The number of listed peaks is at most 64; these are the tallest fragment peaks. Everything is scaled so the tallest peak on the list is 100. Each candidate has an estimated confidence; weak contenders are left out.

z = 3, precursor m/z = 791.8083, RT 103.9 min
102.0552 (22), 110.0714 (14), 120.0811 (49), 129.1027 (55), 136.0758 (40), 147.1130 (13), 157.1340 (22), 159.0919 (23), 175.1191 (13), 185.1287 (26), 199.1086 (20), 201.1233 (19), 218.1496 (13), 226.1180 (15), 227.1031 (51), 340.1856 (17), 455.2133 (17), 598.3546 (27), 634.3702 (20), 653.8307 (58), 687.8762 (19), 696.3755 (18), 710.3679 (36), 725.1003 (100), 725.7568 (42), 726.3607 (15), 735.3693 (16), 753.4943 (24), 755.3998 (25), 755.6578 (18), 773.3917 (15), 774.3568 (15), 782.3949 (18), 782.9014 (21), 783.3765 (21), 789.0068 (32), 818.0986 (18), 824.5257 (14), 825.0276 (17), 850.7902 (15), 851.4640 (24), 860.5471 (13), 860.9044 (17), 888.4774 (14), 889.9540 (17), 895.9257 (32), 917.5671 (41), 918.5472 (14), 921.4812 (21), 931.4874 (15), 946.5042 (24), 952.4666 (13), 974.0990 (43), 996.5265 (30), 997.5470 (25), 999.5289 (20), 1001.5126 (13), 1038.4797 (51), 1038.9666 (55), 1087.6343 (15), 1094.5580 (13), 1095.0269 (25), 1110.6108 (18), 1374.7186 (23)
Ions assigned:
mz,ion
147.1130,y1 +K
218.1496,y2 +A
753.4943,y14^2
789.0068,y15^2 +A
824.5257,y16^2 +A
917.5671,y18^2 +DA
974.0990,y19^2 +L
725.1003,y21^3 +PE
201.1233,b2 +LS
726.3607,b7
129.1027,y1-18
102.0552,imm. E
825.0276,y16^2 M+1
Top hit: LSPELDAAAPVLATLKEPIIIAK, 90%
Explained intensity: 25%
Observed mass: 2372.403 Da
Order not fixed by the main ion series: L1-S2, P3-E4, D6-A7, P10-I21

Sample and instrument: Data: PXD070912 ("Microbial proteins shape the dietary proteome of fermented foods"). Experimental condition: material: tempeh; extract: SDS lysate, S-Trap tryptic peptides. Digest: trypsin. MS/MS on Orbitrap Exploris 480, fragmentation by HCD.